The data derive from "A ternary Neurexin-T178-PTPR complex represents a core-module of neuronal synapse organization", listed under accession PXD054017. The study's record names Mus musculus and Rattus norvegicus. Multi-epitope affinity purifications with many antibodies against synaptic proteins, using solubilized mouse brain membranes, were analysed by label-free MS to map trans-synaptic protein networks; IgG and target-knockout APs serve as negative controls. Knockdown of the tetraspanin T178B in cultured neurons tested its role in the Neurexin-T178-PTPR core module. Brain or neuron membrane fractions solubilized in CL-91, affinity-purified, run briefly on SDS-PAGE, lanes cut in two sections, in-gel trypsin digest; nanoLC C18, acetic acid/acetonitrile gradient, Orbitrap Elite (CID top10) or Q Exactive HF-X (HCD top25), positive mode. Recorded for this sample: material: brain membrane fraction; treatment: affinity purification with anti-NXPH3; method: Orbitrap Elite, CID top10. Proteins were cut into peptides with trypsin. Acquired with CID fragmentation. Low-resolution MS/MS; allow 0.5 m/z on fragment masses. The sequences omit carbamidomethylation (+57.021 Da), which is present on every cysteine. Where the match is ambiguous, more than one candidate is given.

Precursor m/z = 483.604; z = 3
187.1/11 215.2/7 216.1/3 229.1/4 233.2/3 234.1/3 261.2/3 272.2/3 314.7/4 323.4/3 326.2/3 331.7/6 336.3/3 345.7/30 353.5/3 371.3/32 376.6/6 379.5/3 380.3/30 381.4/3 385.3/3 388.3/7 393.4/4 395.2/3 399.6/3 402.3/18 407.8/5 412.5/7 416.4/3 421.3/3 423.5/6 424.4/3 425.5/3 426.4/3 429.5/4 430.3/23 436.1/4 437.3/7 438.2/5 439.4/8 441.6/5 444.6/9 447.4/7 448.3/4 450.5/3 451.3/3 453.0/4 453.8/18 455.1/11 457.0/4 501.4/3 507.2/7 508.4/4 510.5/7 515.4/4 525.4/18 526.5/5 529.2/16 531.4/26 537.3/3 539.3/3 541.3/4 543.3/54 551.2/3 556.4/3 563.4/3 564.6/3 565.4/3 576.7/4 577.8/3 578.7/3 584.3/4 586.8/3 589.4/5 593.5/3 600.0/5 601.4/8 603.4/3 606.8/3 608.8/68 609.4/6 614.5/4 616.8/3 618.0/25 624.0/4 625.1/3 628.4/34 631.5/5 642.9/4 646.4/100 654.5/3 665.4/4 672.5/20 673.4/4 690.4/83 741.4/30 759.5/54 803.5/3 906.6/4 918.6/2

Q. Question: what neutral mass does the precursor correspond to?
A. The expression (m/z − 1.00728) × 3 evaluates to 1447.790 Da.

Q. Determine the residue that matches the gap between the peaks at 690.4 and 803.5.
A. The residue mass of leucine or isoleucine (L/I) is 113.1, which matches the gap of 113.1.

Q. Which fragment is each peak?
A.
y4	430.3
y5	531.4
y6	646.4
y7	759.5
y7^2	380.3
y8	906.6
y8^2	453.8
y11^2	618.0
b2	215.2
b5	543.3
b6	690.4
b6^2	345.7
b7	803.5
b8	918.6
b11^2	608.8
y7-H2O	741.4
y7-H2O^2	371.3
b5-H2O	525.4
b6-H2O	672.5
a2	187.1
b7^2 or a4	402.3
b5-H2O M+1	526.5

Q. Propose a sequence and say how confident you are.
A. TLSQLFIDTPVSK (prob. 99%)

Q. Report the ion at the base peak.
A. Peak at m/z 646.4, assigned y6: the last 6 residues (DTPVSK), charge 1+.

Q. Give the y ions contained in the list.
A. y4, y5, y6, y7, y8 and y11.

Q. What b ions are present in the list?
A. b2, b5, b6, b7, b8 and b11.